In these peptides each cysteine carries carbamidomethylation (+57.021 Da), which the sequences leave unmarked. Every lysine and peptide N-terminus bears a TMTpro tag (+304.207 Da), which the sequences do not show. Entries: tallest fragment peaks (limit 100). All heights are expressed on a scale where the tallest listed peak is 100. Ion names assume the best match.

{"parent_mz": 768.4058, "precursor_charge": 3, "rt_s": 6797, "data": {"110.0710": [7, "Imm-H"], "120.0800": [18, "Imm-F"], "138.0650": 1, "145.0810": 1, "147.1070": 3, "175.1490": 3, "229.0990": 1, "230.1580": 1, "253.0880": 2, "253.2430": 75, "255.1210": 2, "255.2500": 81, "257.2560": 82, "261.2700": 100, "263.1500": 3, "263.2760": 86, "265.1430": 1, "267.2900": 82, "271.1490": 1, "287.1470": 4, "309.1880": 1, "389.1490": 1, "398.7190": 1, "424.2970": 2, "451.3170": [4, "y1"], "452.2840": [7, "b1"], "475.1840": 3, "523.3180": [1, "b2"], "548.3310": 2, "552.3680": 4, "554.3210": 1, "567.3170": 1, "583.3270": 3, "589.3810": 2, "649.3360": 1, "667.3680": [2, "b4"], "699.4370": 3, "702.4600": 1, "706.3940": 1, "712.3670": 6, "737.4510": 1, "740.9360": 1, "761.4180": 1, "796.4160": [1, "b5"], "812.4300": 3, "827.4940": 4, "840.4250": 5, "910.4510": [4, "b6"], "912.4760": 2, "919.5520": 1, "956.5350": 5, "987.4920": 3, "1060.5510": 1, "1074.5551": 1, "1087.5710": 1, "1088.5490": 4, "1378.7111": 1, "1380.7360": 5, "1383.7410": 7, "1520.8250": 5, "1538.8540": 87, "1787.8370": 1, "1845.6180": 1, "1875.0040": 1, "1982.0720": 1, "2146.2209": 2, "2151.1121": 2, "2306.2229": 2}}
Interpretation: FAGSENLSAFNCLHK
Confidence: 90%
Next best: none close
PTMs: only the fixed ones; Chemical formula: C90[13C]14H161N23[15N]4O29S; Theoretical neutral mass: 2302.2025 Da; Intensity explained: 6%; Backbone bonds with an ion: 6 of 14; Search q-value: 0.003; Source protein: Anaphase-promoting complex subunit 1 (Anapc1, A0A8C2N0R8); Taxon: Cricetulus griseus; Measured neutral mass: 2302.196 Da

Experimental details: The biological source of the sample is Cricetulus griseus. Conditions of this sample: run type: fraction series; strain: CHO-K1 GS; material: cells; extract: tryptic peptides, high pH reversed-phase fraction; fraction: fraction 4. Peptides were produced with trypsin as the protease. These spectra were measured on timsTOF Pro.